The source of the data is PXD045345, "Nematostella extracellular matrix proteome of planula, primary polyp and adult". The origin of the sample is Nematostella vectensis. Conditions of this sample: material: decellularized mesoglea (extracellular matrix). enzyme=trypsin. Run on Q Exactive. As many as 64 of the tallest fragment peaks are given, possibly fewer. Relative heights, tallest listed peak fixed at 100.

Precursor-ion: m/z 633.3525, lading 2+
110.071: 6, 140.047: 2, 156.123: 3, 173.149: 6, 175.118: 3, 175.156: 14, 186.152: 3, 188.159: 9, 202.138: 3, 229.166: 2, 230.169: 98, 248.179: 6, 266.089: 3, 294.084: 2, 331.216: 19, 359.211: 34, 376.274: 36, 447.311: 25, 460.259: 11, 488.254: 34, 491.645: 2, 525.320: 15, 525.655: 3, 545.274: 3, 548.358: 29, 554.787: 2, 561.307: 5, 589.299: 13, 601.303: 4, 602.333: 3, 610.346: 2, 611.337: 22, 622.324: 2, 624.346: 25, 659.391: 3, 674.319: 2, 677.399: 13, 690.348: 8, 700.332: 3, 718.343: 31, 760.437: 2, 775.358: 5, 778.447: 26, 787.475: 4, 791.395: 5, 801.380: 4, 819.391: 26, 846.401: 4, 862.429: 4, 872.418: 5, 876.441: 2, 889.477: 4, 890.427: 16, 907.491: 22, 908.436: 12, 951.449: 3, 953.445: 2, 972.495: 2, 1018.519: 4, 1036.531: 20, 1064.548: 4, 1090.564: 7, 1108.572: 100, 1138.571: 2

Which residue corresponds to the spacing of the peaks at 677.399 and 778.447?
The spacing comes out at 101.048. That corresponds to threonine (T), residue mass 101.048.

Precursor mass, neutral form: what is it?
M = (m/z − 1.00728) × 2 = 1264.690 Da.

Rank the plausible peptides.
  [+229.1629]-EETETAK[+229.1629] | secure

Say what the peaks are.
230.169 = whole tag; 376.274 = y1; 359.211 = b1; 488.254 = b2; 718.343 = b4; 548.358 = y3; 778.447 = y5; 819.391 = b5; 624.346 = parent-H2O++; 447.311 = y2; 907.491 = y6; 331.216 = a1; 890.427 = b6; 589.299 = b3; 677.399 = y4; 460.259 = a2; 690.348 = a4; 872.418 = b6-H2O; 791.395 = a5; 561.307 = a3; 862.429 = a6; 801.380 = b5-H2O; 889.477 = y6-H2O; 700.332 = b4-H2O; 659.391 = y4-H2O; 760.437 = y5-H2O

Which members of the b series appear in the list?
b1, b2, b3, b4, b5 and b6.

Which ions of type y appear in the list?
y1, y2, y3, y4, y5 and y6.